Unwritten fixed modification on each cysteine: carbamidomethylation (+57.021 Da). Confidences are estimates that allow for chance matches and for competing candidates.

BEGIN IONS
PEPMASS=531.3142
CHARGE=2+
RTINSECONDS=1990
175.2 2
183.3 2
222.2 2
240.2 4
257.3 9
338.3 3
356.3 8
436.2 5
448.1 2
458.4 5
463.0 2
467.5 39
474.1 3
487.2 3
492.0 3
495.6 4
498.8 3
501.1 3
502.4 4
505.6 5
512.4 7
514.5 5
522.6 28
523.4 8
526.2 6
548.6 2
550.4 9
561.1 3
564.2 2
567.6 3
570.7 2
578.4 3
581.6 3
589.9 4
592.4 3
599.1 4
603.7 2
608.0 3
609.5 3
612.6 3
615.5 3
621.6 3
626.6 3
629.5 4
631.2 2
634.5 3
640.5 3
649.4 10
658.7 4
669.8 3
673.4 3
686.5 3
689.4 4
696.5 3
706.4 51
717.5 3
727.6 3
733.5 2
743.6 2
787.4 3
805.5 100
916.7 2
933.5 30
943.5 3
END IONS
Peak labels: y1 +R (175.2), y4 +GFG (436.2), y5 +N (550.4), y6 +V (649.4), y7 +G (706.4), y8 +V (805.5), y9 +K (933.5), y9++ (467.5), b2 +KK (257.3), b3 +V (356.3), b5 +GV (512.4), b6 +N (626.6), b2-NH3 (240.2), b3-H2O (338.3), b6-NH3 (609.5), parent-H2O++ (522.6)
First choice: KKVGVNGFGR
Assignment confidence: confident, 99%
Modifications: none
Elemental formula: C47H80N16O12
Theoretical neutral mass: 1060.6142 Da
Bond coverage: 7 of 9
Protein match: Glyceraldehyde-3-phosphate dehydrogenase (GAPDH, A0A6J0UNX2)
Residues: 2-11
Organism: Pogona vitticeps
Measured neutral mass: 1060.614 Da
Residues the ladder does not order: G7-G9

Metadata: The sample comes from Pogona vitticeps. Enzymatic digestion was performed using trypsin. These spectra were measured on Orbitrap Fusion Lumos. Fragment tolerance: 0.5 m/z.